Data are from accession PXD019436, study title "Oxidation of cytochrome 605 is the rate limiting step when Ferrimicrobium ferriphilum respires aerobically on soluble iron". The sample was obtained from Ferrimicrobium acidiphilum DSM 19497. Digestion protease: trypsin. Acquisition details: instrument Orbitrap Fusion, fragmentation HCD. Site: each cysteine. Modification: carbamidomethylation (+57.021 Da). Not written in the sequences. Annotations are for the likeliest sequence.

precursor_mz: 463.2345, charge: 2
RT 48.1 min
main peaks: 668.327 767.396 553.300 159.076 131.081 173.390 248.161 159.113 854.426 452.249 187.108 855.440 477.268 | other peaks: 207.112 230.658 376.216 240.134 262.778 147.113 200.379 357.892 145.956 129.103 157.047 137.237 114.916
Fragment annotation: y(1)-H2O+ at 129.103 | a(2)+ at 131.081 | y(1)+ at 147.113 | b(2)+ at 159.076 | int SV-CO at 159.113 | int SV at 187.108 | b(3)-H2O+ at 240.134 | y(2)+ at 248.161 | y(4)+ at 452.249 | y(5)+ at 553.300 | y(6)+ at 668.327 | y(7)+ at 767.396 | y(8)+ at 854.426
Top hit: ASVDTGFTK, near certain, 99%
Modified residues: none; Calculated mass: 924.4553 Da; Precursor error: -0.9 ppm; Share of listed intensity explained: 75%; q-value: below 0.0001; From protein: Protein translocase subunit SecD (secD, A0A0D8FXC6); Taxon: Ferrimicrobium acidiphilum; Measured neutral mass: 924.454 Da; Order not shown by the fragments: G6-F7